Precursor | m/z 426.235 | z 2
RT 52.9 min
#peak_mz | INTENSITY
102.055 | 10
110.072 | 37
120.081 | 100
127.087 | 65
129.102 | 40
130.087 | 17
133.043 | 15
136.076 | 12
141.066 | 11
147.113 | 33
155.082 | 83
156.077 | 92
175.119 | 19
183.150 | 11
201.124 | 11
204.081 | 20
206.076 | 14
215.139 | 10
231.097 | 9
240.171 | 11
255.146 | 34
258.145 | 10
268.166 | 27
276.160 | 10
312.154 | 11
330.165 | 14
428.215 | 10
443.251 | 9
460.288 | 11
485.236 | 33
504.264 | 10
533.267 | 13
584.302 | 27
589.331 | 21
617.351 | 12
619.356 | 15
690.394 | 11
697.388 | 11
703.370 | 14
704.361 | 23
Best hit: GPLVTEVH [98%]
Elemental formula: C38H62N10O12
Calculated monoisotopic mass: 850.4549 Da
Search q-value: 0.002
Neutral mass: 850.455 Da
Cleavage: one end was not made by the enzyme
Residues the ladder does not order: G1-P2, T5-E6
Peak labels: immonium E 102.055, immonium H 110.072, a2 127.087, b2 155.082, y1 156.077, int. VT 201.124, int. TE 231.097, a3 240.171, y2 255.146, b3 268.166, int. VTE-H2O 312.154, int. VTE 330.165, int. LVTE 443.251, y4 485.236, y5 584.302, y6 697.388

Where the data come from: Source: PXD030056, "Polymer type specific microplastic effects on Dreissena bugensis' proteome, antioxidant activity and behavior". Sample origin: Dreissena rostriformis bugensis. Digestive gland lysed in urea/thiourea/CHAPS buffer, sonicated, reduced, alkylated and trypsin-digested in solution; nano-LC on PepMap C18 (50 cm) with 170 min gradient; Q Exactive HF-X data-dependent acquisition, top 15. Recorded for this sample: material: digestive gland. The enzyme used for digestion was trypsin. Data were collected on Q Exactive HF-X.